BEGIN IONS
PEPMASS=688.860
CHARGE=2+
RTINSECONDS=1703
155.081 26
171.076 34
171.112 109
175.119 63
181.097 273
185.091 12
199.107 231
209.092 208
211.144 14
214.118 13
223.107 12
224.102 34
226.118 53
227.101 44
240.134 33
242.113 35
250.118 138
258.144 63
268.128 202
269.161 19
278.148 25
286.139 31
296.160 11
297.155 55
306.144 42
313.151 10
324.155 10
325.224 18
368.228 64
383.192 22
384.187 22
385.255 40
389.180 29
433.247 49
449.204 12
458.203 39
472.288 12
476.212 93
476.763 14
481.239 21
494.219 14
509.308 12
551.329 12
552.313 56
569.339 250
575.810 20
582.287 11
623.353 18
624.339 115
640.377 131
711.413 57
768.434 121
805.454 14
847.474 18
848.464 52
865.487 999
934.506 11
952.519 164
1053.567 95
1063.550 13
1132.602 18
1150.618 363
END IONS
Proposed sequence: EPPTSPGAAPSPLR, probability 99%
PTMs: none; Formula: C60H97N17O20; Backbone bonds with an ion: 12 of 13; Precursor neutral mass: 1375.705 Da; Order not shown by the fragments: P12-L13
Fragment assignments: 175.119 y1, 385.255 y3, 472.288 y4, 569.339 y5, 640.377 y6, 711.413 y7, 768.434 y8, 865.487 y9, 433.247 y9++, 952.519 y10, 476.763 y10++, 1053.567 y11, 1150.618 y12, 575.810 y12++, 624.339 y13++, 227.101 b2, 324.155 b3, 368.228 y3-NH3, 551.329 y5-H2O, 552.313 y5-NH3, 623.353 y6-NH3, 847.474 y9-H2O, 848.464 y9-NH3, 934.506 y10-H2O, 1132.602 y12-H2O, 209.092 b2-H2O, 306.144 b3-H2O, 494.219 b5-H2O, 199.107 a2, 296.160 a3, 155.081 internal PG, 185.091 internal SP, 211.144 internal PL, 224.102 internal SPG-H2O, 226.118 internal PGA, 240.134 internal AAP, 242.113 internal SPG, 268.128 internal PTS-H2O, 286.139 internal PTS, 297.155 internal PGAA, 313.151 internal SPGA, 383.192 internal PPTS, 481.239 internal PGAAPS

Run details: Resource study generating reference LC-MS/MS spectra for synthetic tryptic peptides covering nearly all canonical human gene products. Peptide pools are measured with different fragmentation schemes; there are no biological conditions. Sample conditions: run type: standard. The technique used to fragment the peptides was HCD. These are synthetic peptides, not a digest.